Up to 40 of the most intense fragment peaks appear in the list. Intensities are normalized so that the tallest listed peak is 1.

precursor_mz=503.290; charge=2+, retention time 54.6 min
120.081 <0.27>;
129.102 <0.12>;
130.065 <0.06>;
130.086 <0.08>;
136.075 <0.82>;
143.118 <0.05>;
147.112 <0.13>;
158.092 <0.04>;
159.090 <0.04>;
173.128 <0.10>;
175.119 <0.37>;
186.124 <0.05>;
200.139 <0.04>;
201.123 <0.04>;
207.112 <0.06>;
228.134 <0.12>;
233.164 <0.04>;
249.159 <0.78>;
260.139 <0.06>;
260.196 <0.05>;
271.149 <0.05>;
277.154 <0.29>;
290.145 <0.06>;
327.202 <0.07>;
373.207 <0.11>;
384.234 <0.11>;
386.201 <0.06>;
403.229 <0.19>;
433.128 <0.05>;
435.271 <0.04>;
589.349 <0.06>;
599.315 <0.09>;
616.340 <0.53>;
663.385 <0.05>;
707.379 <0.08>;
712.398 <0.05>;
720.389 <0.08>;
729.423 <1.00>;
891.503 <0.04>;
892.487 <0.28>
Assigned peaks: Y immonium 136.075; y1-NH3 158.092; y1 175.119; int LN-CO 200.139; int LN 228.134; a2 249.159; b2 277.154; y2 290.145; int LNV 327.202; y3-NH3 386.201; y3 403.229; y5-NH3 599.315; y5 616.340; y6-NH3 712.398; y6 729.423; y7 892.487
Top hit: LYLNVLN(deam)R
Confidence in the match: 99%
Alternative assignments: nothing close
Molecular formula: C46H76N12O13 | Theoretical neutral mass: 1004.5655 Da | Matched intensity: 72% | Bond coverage: 6 of 7 | From protein: Mitochondrial-processing peptidase subunit alpha (PMPCA, Q10713) | Protein's organism: Homo sapiens | Neutral mass: 1004.565 Da | Order taken from the database: N4-V5

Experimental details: Species: Homo sapiens. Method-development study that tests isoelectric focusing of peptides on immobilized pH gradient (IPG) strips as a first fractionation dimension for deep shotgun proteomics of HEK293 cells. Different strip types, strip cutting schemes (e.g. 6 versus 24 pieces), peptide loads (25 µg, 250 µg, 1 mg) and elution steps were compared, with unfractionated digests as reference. The proteins had been digested by trypsin. Fragmented by HCD.